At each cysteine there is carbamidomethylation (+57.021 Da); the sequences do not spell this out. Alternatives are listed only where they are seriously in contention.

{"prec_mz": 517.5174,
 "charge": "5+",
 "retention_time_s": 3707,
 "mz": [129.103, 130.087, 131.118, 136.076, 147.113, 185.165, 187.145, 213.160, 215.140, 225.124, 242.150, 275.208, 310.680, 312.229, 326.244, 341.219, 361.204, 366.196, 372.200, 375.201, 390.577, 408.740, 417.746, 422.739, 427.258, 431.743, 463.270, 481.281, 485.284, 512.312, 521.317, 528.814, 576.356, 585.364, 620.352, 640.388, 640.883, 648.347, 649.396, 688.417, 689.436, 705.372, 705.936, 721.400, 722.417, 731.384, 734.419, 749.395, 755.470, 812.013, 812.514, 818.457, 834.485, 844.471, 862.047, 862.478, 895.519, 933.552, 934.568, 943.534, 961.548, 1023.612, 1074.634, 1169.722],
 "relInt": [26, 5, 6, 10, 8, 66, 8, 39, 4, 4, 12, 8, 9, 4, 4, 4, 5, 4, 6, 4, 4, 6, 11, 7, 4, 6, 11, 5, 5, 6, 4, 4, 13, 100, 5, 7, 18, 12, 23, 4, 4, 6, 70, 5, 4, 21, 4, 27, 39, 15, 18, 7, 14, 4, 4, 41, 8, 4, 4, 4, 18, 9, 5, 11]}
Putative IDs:
#1 GASRLYTLVLVLQPQRVLLGMKK: 99%
Mods: none
Precursor error: +1.9 ppm
Bond coverage: 15 of 22
Protein match: Oxidized purine nucleoside triphosphate hydrolase (NUDT1, P36639)
Organism: Homo sapiens
Precursor neutral mass: 2582.551 Da
Residues the ladder does not order: G1-R4, P14-V17, G20-M21
Ions assigned: 129.103 (y1-H2O) | 130.087 (y1-NH3) | 136.076 (immonium Y) | 147.113 (y1) | 185.165 (internal-LV-CO) | 187.145 (internal-TL-CO) | 213.160 (internal-LV) | 215.140 (internal-TL) | 242.150 (internal-LQ) | 275.208 (y2) | 312.229 (internal-VLV) | 326.244 (internal-LVL) | 341.219 (internal-VLQ) | 366.196 (b7-H2O^2) | 372.200 (b4) | 375.201 (b7^2) | 390.577 (y10^3) | 422.739 (b8-H2O^2) | 431.743 (b8^2) | 463.270 (y4) | 481.281 (b9^2) | 485.284 (b5) | 528.814 (b10-H2O^2) | 576.356 (y5) | 585.364 (y10^2) | 620.352 (a6) | 640.883 (y11-NH3^2) | 648.347 (b6) | 649.396 (y11^2) | 689.436 (y6) | 705.936 (y12^2) | 721.400 (a7) | 731.384 (b7-H2O) | 749.395 (b7) | 755.470 (y13^2) | 812.013 (y14^2) | 812.514 (y14^2+i) | 834.485 (a8) | 844.471 (b8-H2O) | 862.478 (b8) | 933.552 (a9) | 943.534 (b9-H2O) | 961.548 (b9) | 1074.634 (b10) | 1169.722 (y10)

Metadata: Taxon: Homo sapiens. Proteins were proteolysed with trypsin. MS/MS fragmentation: HCD.